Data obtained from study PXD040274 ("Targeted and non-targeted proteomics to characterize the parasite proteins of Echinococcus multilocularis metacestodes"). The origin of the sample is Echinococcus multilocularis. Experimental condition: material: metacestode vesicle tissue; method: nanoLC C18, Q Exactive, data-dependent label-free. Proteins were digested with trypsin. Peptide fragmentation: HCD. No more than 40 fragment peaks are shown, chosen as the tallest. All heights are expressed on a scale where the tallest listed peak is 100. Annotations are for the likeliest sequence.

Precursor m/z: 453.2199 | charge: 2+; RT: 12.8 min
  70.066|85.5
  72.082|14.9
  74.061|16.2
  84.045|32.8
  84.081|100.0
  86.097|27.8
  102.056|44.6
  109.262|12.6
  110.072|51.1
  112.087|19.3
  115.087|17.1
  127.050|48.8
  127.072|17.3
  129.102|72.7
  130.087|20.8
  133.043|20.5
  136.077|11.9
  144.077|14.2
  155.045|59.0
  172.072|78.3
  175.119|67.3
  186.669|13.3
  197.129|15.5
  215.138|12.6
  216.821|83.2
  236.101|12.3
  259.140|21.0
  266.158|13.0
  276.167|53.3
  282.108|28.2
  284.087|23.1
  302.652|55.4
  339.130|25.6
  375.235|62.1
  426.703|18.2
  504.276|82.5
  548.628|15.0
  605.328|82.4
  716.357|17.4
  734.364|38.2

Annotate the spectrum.
m/z 72.082: V immonium
m/z 74.061: T immonium
m/z 84.045: E-H2O immonium
m/z 102.056: E immonium
m/z 112.087: R-NH3 immonium
m/z 144.077: a2
m/z 155.045: b2-NH3
m/z 172.072: b2
m/z 175.119: y1
m/z 259.140: y2-NH3
m/z 276.167: y2
m/z 284.087: b3-NH3
m/z 375.235: y3
m/z 504.276: y4
m/z 605.328: y5
m/z 716.357: y6-H2O
m/z 734.364: y6

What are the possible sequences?
GNETEVTR, secure

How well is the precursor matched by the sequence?
Error +0.2 ppm vs. calculated m/z 453.2198.

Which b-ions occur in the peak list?
b2.